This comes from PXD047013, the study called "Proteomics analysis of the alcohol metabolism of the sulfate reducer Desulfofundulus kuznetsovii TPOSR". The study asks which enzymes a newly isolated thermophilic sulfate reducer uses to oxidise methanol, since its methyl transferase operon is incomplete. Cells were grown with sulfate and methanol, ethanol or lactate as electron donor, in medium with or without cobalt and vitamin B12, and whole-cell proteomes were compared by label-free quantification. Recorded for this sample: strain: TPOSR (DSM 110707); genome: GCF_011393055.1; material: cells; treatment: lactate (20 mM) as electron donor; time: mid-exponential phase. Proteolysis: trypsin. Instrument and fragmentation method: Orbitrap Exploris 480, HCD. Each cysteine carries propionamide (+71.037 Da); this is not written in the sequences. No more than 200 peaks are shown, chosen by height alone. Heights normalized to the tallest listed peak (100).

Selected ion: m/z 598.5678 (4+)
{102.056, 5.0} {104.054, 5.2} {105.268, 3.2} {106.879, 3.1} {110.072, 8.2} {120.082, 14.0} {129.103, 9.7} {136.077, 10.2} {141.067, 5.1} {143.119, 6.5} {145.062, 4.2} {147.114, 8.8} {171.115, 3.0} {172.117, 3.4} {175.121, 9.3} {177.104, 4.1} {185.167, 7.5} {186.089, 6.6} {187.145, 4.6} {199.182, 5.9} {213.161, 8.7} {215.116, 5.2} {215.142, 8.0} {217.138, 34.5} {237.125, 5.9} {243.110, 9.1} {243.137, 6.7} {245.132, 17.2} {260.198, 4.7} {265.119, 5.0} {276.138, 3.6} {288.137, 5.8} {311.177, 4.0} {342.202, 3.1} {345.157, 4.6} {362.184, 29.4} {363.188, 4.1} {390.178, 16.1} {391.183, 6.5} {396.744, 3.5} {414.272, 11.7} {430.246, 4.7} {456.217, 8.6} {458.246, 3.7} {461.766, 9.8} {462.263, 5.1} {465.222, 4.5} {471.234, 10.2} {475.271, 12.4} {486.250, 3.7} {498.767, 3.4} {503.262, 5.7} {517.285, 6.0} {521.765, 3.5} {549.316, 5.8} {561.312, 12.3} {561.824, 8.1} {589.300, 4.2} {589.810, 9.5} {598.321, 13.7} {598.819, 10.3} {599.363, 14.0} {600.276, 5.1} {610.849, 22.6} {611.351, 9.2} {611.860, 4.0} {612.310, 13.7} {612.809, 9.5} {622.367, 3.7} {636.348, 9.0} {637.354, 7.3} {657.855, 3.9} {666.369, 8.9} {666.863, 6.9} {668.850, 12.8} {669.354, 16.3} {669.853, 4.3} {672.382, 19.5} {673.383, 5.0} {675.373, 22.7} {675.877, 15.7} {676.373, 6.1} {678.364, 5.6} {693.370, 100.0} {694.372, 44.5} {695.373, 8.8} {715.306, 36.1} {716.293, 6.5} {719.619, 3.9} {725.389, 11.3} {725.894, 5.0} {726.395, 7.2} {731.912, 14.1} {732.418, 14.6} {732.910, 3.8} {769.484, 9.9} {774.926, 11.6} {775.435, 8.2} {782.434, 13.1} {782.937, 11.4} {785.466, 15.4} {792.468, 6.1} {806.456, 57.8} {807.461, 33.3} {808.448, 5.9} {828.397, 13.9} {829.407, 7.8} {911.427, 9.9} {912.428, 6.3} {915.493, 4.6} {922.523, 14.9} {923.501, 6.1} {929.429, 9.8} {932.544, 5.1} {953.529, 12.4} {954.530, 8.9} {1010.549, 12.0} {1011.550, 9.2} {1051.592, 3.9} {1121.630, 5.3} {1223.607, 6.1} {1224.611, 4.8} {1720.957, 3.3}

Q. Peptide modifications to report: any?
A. No.

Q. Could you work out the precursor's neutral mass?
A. M = (m/z − 1.00728) × 4 = 2390.242 Da.

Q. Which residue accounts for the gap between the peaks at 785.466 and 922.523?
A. The match is histidine (H): gap 137.057, residue mass 137.059.

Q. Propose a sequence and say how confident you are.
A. {"REGQEDLTLEVAQHLGNNIVR": "99%"}

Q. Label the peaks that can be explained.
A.
- y1, 175.121
- y6, 672.382
- y7, 785.466
- y8, 922.523
- y8++, 461.766
- y10, 1121.630
- y10++, 561.312
- y11++, 610.849
- y12++, 675.373
- y13++, 731.912
- y14++, 782.434
- b4, 471.234
- b5, 600.276
- b6, 715.306
- b7, 828.397
- b8, 929.429
- b8++, 465.222
- b9++, 521.765
- y9-NH3++, 517.285
- y12-H2O++, 666.369
- y12-NH3++, 666.863
- b8-H2O, 911.427
- b8-H2O++, 456.217
- internal LEV, 342.202
- imm(E), 102.056
- imm(H), 110.072
- y11++ M+1, 611.351
- y6 M+1, 673.383
- y12++ M+1, 675.877
- y12++ M+2, 676.373
- y13++ M+1, 732.418
- y14++ M+1, 782.937
- b7 M+1, 829.407
- b8-H2O M+1, 912.428

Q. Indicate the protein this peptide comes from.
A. ATP synthase subunit beta (atpD, A0A1M6HP77, Desulfofundulus thermosubterraneus), residues 34 to 54.